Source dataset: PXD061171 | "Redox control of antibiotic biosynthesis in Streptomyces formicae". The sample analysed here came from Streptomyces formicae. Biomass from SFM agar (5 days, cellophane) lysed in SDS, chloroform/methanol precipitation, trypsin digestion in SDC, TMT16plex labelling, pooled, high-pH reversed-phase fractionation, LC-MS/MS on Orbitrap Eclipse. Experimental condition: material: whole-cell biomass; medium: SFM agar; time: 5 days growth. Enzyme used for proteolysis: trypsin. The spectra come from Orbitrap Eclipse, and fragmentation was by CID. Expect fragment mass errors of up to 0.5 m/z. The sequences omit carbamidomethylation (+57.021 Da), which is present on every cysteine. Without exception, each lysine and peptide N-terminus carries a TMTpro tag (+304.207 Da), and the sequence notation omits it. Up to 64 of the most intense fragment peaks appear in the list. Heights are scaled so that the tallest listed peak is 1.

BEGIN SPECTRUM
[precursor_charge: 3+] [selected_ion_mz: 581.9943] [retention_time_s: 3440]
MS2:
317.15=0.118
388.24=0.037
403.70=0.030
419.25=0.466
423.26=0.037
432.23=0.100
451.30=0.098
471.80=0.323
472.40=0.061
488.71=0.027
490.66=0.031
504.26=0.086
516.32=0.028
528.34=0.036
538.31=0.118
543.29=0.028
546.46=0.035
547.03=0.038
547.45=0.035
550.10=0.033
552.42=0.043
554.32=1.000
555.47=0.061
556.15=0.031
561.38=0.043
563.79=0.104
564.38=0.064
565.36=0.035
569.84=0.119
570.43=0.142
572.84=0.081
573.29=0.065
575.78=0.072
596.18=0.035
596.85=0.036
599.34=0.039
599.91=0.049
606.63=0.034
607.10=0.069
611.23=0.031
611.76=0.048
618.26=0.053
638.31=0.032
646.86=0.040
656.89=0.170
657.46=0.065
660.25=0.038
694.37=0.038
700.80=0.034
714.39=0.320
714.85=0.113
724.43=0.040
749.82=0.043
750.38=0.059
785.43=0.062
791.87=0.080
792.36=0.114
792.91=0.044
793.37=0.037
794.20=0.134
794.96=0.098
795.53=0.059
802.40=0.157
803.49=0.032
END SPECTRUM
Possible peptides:
- RVPVADLAADDAAR: 99%
PTMs: only the fixed ones
Chemical formula: C68[13C]7H127N21[15N]2O24
Theoretical neutral mass: 1742.9600 Da
Precursor mass error: +0.6 ppm
Matched intensity: 25%
Bond coverage: 5 of 13
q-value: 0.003
From protein: Penicillin amidase (KY5_7669c, A0A291QME1)
Location: 566-579
Taxon: Streptomyces formicae
Neutral mass: 1742.961 Da
Peptide ends: one end was not made by the enzyme
Peak identities:
317.15,y3
432.23,y4
618.26,y6
802.40,y8
657.46,b3
471.80,b6^2
563.79,b8^2
656.89,b10^2
714.39,b11^2
803.49,y8 13C